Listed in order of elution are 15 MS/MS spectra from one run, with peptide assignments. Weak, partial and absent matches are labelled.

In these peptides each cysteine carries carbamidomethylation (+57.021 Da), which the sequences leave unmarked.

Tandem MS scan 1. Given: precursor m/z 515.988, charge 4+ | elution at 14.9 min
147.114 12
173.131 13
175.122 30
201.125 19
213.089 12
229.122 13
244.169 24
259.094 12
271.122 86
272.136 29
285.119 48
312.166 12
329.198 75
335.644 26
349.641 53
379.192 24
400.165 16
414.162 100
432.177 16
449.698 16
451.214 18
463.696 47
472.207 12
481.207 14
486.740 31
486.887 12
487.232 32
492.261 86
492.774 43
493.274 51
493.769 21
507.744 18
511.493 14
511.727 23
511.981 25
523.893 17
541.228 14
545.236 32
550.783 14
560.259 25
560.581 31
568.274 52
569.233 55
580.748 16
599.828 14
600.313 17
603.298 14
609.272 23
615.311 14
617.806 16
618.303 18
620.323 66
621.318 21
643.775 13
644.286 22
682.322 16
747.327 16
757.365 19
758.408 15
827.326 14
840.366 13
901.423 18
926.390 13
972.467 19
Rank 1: RDCHEEVYAGSHQYPGR - 99%
PTMs: only the fixed ones
From protein: Golgi resident protein GCP60 (ACBD3, Q9H3P7)
Location: 485-501
Species: Homo sapiens
Residues whose order the peaks leave open: R1-D2, G10-S11, P15-G16
Fragment ions:
175.122: y1
201.125: internal EV-CO
229.122: internal EV
259.094: internal EE
272.136: b2
285.119: b4^2+
312.166: y3-NH3
329.198: y3
349.641: b5^2+
379.192: y6^2+
414.162: b6^2+
432.177: b3
451.214: y8^2+
463.696: b7^2+
481.207: b12^3+
486.740: y9^2+
492.261: y4
511.727: precursor-NH3^4+
511.981: precursor-NH3^4+ M+1
523.893: b13^3+
545.236: b8^2+
568.274: y10^2+
569.233: b4
580.748: b9^2+
603.298: y5-NH3
617.806: y11^2+
618.303: y11^2+ M+1
620.323: y5
643.775: b11-H2O^2+
682.322: y12^2+
757.365: y6
827.326: b6
901.423: y8
926.390: b7
972.467: y9

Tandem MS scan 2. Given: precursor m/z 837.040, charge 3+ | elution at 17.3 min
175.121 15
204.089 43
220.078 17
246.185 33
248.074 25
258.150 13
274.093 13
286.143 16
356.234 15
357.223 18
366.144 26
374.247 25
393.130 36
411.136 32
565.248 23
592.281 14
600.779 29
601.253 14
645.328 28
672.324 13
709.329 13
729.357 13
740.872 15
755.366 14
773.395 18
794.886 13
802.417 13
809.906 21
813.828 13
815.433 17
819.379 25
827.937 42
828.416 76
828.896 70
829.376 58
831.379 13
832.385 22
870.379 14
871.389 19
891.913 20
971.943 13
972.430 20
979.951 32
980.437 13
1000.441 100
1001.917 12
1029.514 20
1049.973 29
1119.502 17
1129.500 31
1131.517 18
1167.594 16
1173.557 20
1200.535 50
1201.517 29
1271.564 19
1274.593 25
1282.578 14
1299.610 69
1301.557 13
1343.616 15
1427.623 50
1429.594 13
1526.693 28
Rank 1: CSYVGCGESQVDHSTIHSQETK - 90%
PTMs: only the fixed ones
From protein: Ubiquitin carboxyl-terminal hydrolase 33 (USP33, Q8TEY7)
Location: 79-100
Species: Homo sapiens
Residues whose order the peaks leave open: C1-S2, G7-S9, Q10-V11, H13-I16, H17-K22
Fragment ions:
220.078: a2
248.074: b2
393.130: b3-H2O
411.136: b3
729.357: y6
755.366: y13^2+
891.913: y16^2+
971.943: y17^2+
1000.441: y18^2+
1049.973: y19^2+
1131.517: y20^2+
1167.594: y10
1282.578: y11

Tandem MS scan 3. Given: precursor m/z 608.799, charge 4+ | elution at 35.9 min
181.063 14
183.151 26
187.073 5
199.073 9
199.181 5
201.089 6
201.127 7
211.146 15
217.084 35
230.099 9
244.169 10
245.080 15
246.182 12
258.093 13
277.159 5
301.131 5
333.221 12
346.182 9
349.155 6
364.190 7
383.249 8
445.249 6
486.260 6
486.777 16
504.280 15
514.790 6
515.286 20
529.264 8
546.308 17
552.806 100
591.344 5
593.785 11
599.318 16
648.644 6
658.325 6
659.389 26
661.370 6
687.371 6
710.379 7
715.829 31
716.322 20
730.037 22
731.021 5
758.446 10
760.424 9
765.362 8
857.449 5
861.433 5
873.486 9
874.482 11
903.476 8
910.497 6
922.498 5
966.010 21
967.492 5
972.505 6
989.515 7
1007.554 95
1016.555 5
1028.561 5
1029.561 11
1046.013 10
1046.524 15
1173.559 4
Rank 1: DEPCSSTSRPALEEDVIYHVK - 90%
PTMs: only the fixed ones
From protein: E3 ubiquitin-protein ligase UHRF1 (UHRF1, Q96T88)
Location: 167-187
Species: Homo sapiens
Residues whose order the peaks leave open: D1-E2, S6-E13, V20-K21
Fragment ions:
217.084: a2
245.080: b2
246.182: y2
383.249: y3
546.308: y4
659.389: y5
715.829: b13^2+
730.037: y19^3+
758.446: y6
873.486: y7
922.498: y16^2+
966.010: y17^2+
1046.013: y18^2+
1046.524: y18^2+ M+1

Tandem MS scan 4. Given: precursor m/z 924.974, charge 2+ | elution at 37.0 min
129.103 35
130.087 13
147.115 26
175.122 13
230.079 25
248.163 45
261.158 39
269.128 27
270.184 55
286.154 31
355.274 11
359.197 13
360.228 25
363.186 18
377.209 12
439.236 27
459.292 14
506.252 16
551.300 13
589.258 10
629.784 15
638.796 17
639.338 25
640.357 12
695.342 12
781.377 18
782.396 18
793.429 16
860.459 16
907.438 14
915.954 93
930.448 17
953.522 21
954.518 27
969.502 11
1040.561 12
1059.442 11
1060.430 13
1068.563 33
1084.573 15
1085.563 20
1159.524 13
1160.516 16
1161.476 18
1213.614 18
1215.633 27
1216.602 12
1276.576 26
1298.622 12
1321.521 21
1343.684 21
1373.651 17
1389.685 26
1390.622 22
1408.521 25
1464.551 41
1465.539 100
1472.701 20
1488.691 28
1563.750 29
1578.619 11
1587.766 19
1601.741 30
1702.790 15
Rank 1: ERPPAPSSFVFQEETK - 99%
PTMs: none
From protein: A-kinase anchor protein 12 (AKAP12, Q02952)
Location: 1219-1234
Species: Homo sapiens
Residues whose order the peaks leave open: P3-A5, P6-F9
Fragment ions:
129.103: y1-H2O
130.087: y1-NH3
147.115: y1
248.163: y2
269.128: b2-NH3
286.154: b2
359.197: y3-H2O
377.209: y3
506.252: y4
551.300: b5
781.377: y6
782.396: y14^2+
860.459: y15^2+
915.954: precursor-H2O^2+
969.502: b9
1040.561: a10
1068.563: b10
1215.633: b11
1298.622: y11
1343.684: b12
1472.701: b13
1563.750: y14
1601.741: b14
1702.790: b15

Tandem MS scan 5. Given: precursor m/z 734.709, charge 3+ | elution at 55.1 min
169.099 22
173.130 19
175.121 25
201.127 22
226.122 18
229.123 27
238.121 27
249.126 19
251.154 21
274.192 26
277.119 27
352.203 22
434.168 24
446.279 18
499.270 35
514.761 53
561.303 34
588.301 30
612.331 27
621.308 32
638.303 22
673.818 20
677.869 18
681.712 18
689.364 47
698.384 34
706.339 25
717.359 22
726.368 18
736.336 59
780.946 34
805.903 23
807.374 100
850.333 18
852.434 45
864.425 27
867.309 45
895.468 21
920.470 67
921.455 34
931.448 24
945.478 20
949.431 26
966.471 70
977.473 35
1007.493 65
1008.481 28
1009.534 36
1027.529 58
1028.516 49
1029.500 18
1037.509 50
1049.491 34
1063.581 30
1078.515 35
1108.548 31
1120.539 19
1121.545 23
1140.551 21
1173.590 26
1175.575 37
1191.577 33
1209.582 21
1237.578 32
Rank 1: LTHFPTVSGSPASLADSMQQK - 90%
PTMs: none
Residues whose order the peaks leave open: L1-H3, P5-S10, P11-A12, S13-L14, S17-K21
Fragment ions:
352.203: b3
499.270: b4
588.301: y11^2+
621.308: y5
689.364: b14-H2O^2+
736.336: y6
807.374: y7
1007.493: y9
1027.529: b10
1175.575: y11

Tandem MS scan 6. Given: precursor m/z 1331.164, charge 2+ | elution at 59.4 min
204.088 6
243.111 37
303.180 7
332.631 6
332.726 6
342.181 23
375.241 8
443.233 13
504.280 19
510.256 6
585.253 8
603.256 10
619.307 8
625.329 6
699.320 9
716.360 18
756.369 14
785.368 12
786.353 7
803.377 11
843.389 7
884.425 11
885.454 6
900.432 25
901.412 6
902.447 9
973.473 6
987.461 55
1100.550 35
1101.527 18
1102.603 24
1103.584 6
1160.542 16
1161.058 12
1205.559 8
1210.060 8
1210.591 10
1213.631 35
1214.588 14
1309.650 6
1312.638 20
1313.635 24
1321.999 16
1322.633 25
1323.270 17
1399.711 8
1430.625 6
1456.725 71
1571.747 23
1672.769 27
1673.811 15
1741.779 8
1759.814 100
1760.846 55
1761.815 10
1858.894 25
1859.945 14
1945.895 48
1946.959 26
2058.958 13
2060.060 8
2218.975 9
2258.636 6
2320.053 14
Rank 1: NQVTCLSVSTDGSVLLSGSHDETVR - 99%
PTMs: only the fixed ones
From protein: WD repeat-containing protein 18 (WDR18, Q9BV38)
Location: 270-294
Species: Homo sapiens
Residues whose order the peaks leave open: N1-Q2, S9-T10, S13-V14, T23-R25
Fragment ions:
243.111: b2
342.181: b3
375.241: y3
443.233: b4
504.280: y4
585.253: b5-H2O
603.256: b5
619.307: y5
699.320: b6-NH3
756.369: y6
785.368: b7-H2O
786.353: b7-NH3
803.377: b7
843.389: y7
884.425: b8-H2O
900.432: y8
902.447: b8
973.473: y19^2+
987.461: y9
1100.550: y10
1101.527: y21-NH3^2+
1160.542: y22^2+
1205.559: b11
1213.631: y11
1322.633: precursor-NH3^2+
1399.711: y13
1456.725: y14
1571.747: y15
1759.814: y17
1858.894: y18

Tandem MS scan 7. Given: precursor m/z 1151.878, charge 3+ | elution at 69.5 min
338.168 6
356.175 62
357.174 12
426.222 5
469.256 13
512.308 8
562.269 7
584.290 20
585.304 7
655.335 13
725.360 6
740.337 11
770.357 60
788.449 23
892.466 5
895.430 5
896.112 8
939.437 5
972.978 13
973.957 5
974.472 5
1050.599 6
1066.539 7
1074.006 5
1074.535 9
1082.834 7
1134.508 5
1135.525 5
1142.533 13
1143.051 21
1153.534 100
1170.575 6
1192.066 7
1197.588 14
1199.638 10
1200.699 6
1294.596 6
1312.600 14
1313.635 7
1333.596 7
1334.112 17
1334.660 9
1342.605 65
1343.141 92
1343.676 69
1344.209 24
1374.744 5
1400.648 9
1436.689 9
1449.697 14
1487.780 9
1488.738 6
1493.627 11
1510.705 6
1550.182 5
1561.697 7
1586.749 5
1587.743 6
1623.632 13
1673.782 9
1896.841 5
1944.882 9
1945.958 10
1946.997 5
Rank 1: AHFLDADPGFVHSDGTISHHDMYDYLHLSR - 90%
PTMs: none
From protein: Platelet-activating factor acetylhydrolase IB subunit alpha1 (PAFAH1B3, Q15102)
Location: 169-198
Species: Homo sapiens
Residues whose order the peaks leave open: A1-F3, P8-F10, S13-D14, G15-I17, Y23-D24, Y25-L26, H27-R30
Fragment ions:
338.168: b3-H2O
356.175: b3
469.256: b4
512.308: y4
584.290: b5
655.335: b6
770.357: b7
788.449: y6
972.978: y16^2+
1066.539: y8
1074.006: y18^2+
1142.533: y19^2+
1170.575: b11
1192.066: y20^2+
1197.588: y9
1294.596: y10-H2O
1312.600: y10
1333.596: b24^2+
1334.112: y23-NH3^2+
1342.605: y23^2+
1449.697: y11
1586.749: y12
1587.743: b28-H2O^2+
1673.782: y13
1944.882: y16

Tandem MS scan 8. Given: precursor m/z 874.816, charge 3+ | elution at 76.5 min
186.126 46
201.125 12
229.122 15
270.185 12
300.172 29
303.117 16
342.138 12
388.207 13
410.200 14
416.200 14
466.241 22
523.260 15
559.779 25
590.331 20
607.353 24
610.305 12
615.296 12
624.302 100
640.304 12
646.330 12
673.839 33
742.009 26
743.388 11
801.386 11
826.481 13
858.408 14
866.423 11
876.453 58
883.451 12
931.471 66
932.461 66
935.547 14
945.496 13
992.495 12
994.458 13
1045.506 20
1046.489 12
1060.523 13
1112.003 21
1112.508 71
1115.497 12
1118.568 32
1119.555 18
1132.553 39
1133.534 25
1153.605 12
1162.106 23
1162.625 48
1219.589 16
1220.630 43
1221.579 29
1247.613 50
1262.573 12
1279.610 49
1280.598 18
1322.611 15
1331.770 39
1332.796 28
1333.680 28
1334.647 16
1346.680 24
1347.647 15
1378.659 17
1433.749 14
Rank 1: GKNPEDLIWHTPEGISIKPLYSK - 60%
Fragment ions:
186.126: b2
300.172: b3
590.331: y5-NH3
607.353: y5
646.330: b11^2+
1153.605: y20-NH3^2+
1331.770: y12

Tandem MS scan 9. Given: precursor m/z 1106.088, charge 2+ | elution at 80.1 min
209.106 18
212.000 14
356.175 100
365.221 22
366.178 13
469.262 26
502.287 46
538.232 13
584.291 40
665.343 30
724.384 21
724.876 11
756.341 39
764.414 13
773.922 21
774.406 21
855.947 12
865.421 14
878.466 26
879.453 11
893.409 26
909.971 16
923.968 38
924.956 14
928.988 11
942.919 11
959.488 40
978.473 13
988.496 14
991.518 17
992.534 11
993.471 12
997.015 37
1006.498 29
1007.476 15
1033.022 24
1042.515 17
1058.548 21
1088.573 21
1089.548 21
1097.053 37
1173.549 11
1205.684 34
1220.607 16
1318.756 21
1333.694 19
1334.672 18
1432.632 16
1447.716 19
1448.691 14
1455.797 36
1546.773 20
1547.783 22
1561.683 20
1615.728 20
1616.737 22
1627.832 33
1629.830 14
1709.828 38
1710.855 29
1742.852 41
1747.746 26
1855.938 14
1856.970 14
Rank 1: FAHIDGDHLTLLNVYHAFK - 99%
PTMs: none
From protein: ATP-dependent RNA helicase DHX15 (DHX15, O43143)
Location: 617-635
Species: Homo sapiens
Residues whose order the peaks leave open: F1-A2, G6-D7, T10-L11, Y15-H16
Fragment ions:
209.106: internal AH
356.175: b3
365.221: y3
366.178: internal HID
469.262: b4
584.291: b5
665.343: y5
724.384: b13^2+
756.341: b7
764.414: y6
878.466: y7
923.968: b16^2+
959.488: b17^2+
988.496: y17-NH3^2+
991.518: y8
997.015: y17^2+
1033.022: b18^2+
1097.053: precursor-H2O^2+
1205.684: y10
1220.607: b11
1318.756: y11
1333.694: b12
1447.716: b13
1455.797: y12
1546.773: b14
1547.783: b14 M+1
1627.832: y14
1742.852: y15
1855.938: y16

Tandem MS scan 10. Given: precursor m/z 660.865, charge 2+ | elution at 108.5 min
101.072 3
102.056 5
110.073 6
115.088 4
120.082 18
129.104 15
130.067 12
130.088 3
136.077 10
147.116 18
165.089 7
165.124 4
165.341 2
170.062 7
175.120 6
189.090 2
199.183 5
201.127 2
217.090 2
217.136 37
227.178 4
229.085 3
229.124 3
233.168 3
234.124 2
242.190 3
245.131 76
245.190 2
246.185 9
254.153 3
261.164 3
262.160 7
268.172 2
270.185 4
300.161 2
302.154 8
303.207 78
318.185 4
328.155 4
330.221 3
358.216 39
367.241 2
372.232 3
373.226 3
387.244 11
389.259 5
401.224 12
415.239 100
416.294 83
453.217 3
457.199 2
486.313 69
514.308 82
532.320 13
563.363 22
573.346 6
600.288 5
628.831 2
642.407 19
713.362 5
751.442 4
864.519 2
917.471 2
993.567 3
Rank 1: [Acetyl]-GEVEISALAYVK - 90%
PTMs: acetylation on the N-terminus
From protein: ER membrane protein complex subunit 9 (EMC9, Q9Y3B6)
Location: 2-13
Species: Homo sapiens
Residues whose order the peaks leave open: G1-E2, S6-Y10
Fragment ions:
102.056: Imm-E
129.104: y1-H2O
130.088: y1-NH3
136.077: Imm-Y
147.116: y1
229.085: b2
246.185: y2
300.161: a3
328.155: b3
457.199: b4
751.442: y7
864.519: y8
993.567: y9

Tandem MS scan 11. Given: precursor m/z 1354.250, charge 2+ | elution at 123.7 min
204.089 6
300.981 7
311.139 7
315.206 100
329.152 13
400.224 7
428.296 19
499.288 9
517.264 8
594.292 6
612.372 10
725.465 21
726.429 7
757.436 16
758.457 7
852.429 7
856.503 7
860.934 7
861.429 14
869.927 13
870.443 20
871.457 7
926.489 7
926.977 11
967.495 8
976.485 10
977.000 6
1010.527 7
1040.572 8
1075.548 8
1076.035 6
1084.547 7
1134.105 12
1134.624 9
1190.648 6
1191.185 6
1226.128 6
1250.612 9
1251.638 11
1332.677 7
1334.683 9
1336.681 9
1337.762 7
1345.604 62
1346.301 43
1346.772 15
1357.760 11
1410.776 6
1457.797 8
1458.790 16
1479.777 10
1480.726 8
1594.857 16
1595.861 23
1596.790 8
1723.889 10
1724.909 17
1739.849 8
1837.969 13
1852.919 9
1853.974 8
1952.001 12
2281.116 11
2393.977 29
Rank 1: EQALSTLQLEHTSTQALVSELLPAK - 90%
PTMs: none
From protein: Nuclear mitotic apparatus protein 1 (NUMA1, Q14980)
Location: 1340-1364
Species: Homo sapiens
Residues whose order the peaks leave open: E1-Q8, T12-A16, S19-L22, P23-K25
Fragment ions:
311.139: b3-H2O
315.206: y3
757.436: y7
856.503: y8
860.934: b16-H2O^2+
861.429: b16-NH3^2+
869.927: b16^2+
871.457: b8
926.489: b17^2+
967.495: b9-NH3
1010.527: b19-H2O^2+
1075.548: b20-NH3^2+
1250.612: b11
1334.683: b12-NH3
1457.797: y14
1594.857: y15
1595.861: y15 M+1
1723.889: y16

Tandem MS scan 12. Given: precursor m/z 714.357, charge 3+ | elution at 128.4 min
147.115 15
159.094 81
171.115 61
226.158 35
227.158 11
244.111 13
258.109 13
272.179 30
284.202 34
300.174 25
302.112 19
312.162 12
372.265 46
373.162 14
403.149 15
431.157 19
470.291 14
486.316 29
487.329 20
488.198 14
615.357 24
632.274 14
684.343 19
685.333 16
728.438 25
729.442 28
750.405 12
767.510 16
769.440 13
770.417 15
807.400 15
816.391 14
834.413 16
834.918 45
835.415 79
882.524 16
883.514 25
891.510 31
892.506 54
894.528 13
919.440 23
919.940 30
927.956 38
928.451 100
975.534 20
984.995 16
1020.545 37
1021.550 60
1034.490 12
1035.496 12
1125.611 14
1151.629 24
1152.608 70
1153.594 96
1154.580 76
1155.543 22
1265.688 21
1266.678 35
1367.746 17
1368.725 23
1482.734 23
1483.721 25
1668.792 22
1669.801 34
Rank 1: VESRGEGGREELGSNSPPQR - 55%
Fragment ions:
685.333: y12^2+
919.940: b18^2+
928.451: b9
1483.721: y14
1669.801: y16

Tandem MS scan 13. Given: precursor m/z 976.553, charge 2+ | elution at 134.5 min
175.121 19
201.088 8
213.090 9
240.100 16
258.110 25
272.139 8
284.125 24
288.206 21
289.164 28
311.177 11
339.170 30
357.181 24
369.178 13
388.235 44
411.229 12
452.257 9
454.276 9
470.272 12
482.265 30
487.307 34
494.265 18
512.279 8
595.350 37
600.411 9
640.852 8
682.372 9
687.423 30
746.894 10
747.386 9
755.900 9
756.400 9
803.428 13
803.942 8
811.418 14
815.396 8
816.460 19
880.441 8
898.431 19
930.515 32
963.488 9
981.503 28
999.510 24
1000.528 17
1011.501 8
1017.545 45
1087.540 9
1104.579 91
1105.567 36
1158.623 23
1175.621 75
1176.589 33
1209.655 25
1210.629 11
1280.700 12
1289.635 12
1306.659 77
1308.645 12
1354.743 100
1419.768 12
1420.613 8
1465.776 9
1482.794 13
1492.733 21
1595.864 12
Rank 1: EQVLQPVSAELLELDIR - 90%
PTMs: none
From protein: Guanine nucleotide-binding protein-like 1 (GNL1, P36915)
Location: 102-118
Species: Homo sapiens
Residues whose order the peaks leave open: E1-Q2, P6-V7, S8-D15
Fragment ions:
175.121: y1
240.100: b2-H2O
258.110: b2
288.206: y2
339.170: b3-H2O
357.181: b3
452.257: b4-H2O
470.272: b4
1158.623: y10
1354.743: y12
1419.768: b13-NH3
1465.776: y13-NH3
1482.794: y13
Probable second peptide in the scan: IDGPVISESTPIAETIMASSNESLVVNR, 3+, precursor 977.18. Ions: y2 289.164, y3 388.235, b5 482.265, b6 595.350, y6 687.423, y7 816.460, b10 999.510, y9 1017.545, y10 1104.579, y12 1306.659

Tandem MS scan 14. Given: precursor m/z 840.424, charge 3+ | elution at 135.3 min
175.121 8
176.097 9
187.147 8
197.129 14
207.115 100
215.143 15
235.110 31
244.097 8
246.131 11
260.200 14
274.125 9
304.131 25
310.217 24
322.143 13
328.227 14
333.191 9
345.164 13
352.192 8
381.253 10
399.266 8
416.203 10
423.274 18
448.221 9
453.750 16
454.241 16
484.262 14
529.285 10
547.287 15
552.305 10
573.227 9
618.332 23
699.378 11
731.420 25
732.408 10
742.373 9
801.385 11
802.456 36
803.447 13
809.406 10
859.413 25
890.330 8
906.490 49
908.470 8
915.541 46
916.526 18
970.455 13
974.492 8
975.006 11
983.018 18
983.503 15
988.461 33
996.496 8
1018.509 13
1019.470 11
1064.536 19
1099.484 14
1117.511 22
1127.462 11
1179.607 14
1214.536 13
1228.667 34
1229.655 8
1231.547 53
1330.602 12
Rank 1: CLAALTECAASGDGNILALAVDASR - 90%
PTMs: only the fixed ones
From protein: Methylmalonyl-CoA mutase, mitochondrial (MMUT, P22033)
Location: 533-557
Species: Homo sapiens
Residues whose order the peaks leave open: C1-L2, T6-I16, A23-S24
Fragment ions:
175.121: y1
246.131: a2
274.125: b2
333.191: y3
345.164: b3
416.203: b4
448.221: y4
529.285: b5
547.287: y5
618.332: y6
731.420: y7
802.456: y8
915.541: y9

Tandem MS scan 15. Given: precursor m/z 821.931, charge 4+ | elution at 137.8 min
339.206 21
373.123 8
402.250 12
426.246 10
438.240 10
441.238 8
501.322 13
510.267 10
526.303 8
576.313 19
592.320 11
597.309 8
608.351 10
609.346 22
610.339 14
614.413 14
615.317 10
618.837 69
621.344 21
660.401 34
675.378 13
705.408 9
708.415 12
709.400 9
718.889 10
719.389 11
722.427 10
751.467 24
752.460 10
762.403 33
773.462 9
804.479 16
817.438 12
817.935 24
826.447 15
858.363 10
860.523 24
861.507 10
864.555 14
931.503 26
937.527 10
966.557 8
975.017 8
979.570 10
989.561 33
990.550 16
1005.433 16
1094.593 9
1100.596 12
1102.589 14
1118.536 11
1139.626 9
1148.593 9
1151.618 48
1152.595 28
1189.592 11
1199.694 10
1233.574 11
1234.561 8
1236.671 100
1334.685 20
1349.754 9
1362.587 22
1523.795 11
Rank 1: FSSPTLELQGEFSPLQSSLPCDIHLVNLR - 90%
PTMs: only the fixed ones
From protein: Alpha-mannosidase 2 (MAN2A1, Q16706)
Location: 1024-1052
Species: Homo sapiens
Residues whose order the peaks leave open: F1-E11, P14-L15, N27-R29
Fragment ions:
339.206: internal PLQ
373.123: internal PCD
402.250: y3
441.238: internal PTLE
501.322: y4
614.413: y5
615.317: b6-H2O
618.837: y10^2+
621.344: y16^3+
675.378: y11^2+
718.889: y12^2+
719.389: y12^2+ M+1
751.467: y6
762.403: y13^2+
817.438: y14-H2O^2+
817.935: y14-NH3^2+
826.447: y14^2+
864.555: y7
931.503: y16^2+
975.017: y17^2+
979.570: y8
1139.626: y9
1189.592: b11
1236.671: y10
1349.754: y11
1523.795: y13

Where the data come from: The sample comes from Homo sapiens. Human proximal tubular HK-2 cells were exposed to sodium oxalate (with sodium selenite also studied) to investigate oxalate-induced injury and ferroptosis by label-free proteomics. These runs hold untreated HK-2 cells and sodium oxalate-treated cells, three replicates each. The sample: strain: HK-2; material: cells. Digestion protease: trypsin. The mass spectrometer used was Q Exactive, with HCD as the fragmentation method.